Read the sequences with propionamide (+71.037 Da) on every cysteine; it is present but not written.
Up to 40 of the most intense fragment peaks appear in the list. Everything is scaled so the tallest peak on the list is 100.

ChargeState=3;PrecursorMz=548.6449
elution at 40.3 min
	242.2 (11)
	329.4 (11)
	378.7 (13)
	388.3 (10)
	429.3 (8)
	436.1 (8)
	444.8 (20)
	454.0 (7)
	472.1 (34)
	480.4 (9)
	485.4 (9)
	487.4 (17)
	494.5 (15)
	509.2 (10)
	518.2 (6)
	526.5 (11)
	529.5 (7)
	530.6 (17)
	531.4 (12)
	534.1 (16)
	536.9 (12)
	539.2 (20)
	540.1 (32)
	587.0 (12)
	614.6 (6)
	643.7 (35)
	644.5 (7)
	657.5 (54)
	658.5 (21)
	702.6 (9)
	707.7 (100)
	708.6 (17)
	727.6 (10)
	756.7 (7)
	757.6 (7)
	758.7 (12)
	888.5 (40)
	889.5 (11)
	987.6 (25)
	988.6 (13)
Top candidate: TEKLDDADVIGVIKK - almost certain
Mods: none
Formula: C72H126N18O25
Theoretical neutral mass: 1642.9142 Da
Error: -0.8 ppm
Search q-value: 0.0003
Observed mass: 1642.913 Da
Order not shown by the fragments: T1-E2, A7-D8, I10-G11, I13-K15
Matched peaks: 388.3 -> y3, 487.4 -> y4, 657.5 -> y6, 329.4 -> y6^2, 756.7 -> y7, 472.1 -> y9^2, 529.5 -> y10^2, 587.0 -> y11^2, 643.7 -> y12^2, 429.3 -> y12^3, 707.7 -> y13^2, 702.6 -> b6, 888.5 -> b8, 444.8 -> b8^2, 987.6 -> b9, 494.5 -> b9^2, 526.5 -> y5-18, 485.4 -> b9-18^2, 658.5 -> y6 13C, 889.5 -> b8 13C, 988.6 -> b9 13C

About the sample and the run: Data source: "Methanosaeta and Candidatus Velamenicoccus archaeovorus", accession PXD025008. Protease used: trypsin. The mass spectrometer used was LTQ Orbitrap Velos, with CID as the fragmentation method. Fragment tolerance: 0.5 m/z.